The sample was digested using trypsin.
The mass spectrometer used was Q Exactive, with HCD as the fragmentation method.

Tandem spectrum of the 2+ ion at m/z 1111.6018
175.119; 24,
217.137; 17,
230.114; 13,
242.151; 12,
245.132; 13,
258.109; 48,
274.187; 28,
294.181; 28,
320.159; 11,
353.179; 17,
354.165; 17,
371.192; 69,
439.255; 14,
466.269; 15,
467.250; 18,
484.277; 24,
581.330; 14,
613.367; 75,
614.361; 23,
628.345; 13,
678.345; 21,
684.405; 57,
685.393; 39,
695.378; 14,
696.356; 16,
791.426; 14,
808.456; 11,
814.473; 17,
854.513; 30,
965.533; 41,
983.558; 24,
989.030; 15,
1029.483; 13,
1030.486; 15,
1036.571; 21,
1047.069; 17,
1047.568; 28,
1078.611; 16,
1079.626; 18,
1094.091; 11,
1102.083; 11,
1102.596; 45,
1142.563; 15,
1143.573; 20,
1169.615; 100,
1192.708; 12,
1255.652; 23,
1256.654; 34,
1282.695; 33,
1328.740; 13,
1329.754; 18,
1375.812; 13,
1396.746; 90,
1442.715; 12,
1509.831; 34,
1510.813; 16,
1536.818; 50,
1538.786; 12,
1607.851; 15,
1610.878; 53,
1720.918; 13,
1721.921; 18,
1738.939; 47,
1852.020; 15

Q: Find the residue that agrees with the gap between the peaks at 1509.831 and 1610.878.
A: They sit 101.047 apart, and that matches threonine (T) (residue mass 101.048).

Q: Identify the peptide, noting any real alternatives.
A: QELIQTINLGEEGIAPLEVR
Reliability: 99%

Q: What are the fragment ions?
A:
m/z 175.119: y1
m/z 230.114: a2
m/z 242.151: int(IQ)
m/z 258.109: b2
m/z 274.187: y2
m/z 353.179: b3-H2O
m/z 354.165: b3-NH3
m/z 371.192: b3
m/z 439.255: int(PLEV)
m/z 466.269: b4-H2O
m/z 467.250: b4-NH3
m/z 484.277: b4
m/z 613.367: y5
m/z 684.405: y6
m/z 695.378: b6-H2O
m/z 696.356: b6-NH3
m/z 808.456: b7-H2O
m/z 854.513: y8
m/z 965.533: y9-H2O
m/z 983.558: y9
m/z 1036.571: b9-NH3
m/z 1047.568: y19^2
m/z 1102.596: parent-H2O^2
m/z 1169.615: y11
m/z 1282.695: y12
m/z 1396.746: y13
m/z 1509.831: y14
m/z 1610.878: y15
m/z 1720.918: y16-H2O
m/z 1721.921: y16-NH3
m/z 1738.939: y16
m/z 1852.020: y17

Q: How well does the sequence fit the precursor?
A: theoretical_mz=1111.6050; error=-2.9 ppm.

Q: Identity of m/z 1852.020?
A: It is y17 at m/z 1852.020: the last 17 residues (IQTINLGEEGIAPLEVR), charge 1+.

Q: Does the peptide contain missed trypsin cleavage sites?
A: No site was missed.

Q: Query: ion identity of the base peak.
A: The signal at m/z 1169.615 is annotated y11: the last 11 residues (GEEGIAPLEVR), charge 1+.